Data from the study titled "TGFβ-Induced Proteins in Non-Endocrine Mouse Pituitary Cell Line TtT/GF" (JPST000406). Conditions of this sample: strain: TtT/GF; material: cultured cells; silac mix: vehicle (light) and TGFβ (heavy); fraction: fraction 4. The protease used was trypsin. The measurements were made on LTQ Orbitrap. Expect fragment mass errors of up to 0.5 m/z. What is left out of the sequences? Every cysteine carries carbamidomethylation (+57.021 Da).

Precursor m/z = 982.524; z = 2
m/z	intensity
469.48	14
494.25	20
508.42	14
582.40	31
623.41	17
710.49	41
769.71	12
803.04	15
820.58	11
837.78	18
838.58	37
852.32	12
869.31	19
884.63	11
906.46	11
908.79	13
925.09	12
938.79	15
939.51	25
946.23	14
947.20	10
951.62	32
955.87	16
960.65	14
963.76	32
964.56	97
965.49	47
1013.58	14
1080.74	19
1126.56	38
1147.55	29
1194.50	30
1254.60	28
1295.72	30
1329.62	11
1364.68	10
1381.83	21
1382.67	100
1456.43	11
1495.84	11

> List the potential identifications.
IINQISTNEIQSDQNLK(+6.02) (high, 99%)

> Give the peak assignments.
469.48  b4
508.42  y4
582.40  b5
623.41  y5
710.49  y6
820.58  y7-18
838.58  y7
884.63  b8
951.62  y8
1013.58  b9
1080.74  y9
1126.56  b10
1194.50  y10
1254.60  b11
1295.72  y11
1364.68  y12-18
1382.67  y12
1495.84  y13

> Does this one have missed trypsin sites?
None.

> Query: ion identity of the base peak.
At m/z 1382.67: y12, corresponding to the last 12 residues (STNEIQSDQNLK), charge 1+.